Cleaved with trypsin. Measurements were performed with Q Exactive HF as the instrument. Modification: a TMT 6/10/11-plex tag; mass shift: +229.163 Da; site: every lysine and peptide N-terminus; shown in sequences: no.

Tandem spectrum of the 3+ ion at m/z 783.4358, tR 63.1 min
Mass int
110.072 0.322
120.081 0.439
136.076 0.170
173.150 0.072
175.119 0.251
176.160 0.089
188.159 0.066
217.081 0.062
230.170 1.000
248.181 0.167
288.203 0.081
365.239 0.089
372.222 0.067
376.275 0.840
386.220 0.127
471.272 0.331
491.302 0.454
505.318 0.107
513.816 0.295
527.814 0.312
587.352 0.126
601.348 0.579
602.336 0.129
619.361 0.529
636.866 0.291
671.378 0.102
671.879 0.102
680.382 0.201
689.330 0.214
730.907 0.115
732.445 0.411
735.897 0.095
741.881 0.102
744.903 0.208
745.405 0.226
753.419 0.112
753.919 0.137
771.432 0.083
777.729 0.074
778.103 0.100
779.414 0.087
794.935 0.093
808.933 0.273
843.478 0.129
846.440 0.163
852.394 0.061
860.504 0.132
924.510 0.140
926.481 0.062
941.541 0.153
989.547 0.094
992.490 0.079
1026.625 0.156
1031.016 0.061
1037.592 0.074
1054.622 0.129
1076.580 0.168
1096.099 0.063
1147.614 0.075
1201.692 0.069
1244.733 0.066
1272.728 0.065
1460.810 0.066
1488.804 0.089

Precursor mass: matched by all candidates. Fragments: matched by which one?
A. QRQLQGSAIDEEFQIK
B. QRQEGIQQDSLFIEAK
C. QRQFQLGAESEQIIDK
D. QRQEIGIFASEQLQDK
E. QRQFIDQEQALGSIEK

D fits best.

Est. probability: 0.98
Labelled peaks:
immonium F 120.081
internal SE 217.081
intact tag 230.170
y1 376.275
b4++ 386.220
b6++ 471.272
y2 491.302
b7++ 527.814
b8++ 601.348
y3-NH3 602.336
y3 619.361
b9++ 636.866
b10-H2O++ 671.378
b10-H2O++ M+1 671.879
b10++ 680.382
y4 732.445
b11-H2O++ 735.897
b11++ 744.903
b11++ M+1 745.405
b4-H2O 753.419
b4 771.432
b12++ 808.933
y5-NH3 843.478
y5 860.504
b6-NH3 924.510
b6 941.541
y6 989.547
a7 1026.625
b7-NH3 1037.592
b7 1054.622
y7 1076.580
y8 1147.614
b8 1201.692
a9 1244.733
b9 1272.728
a11 1460.810
b11 1488.804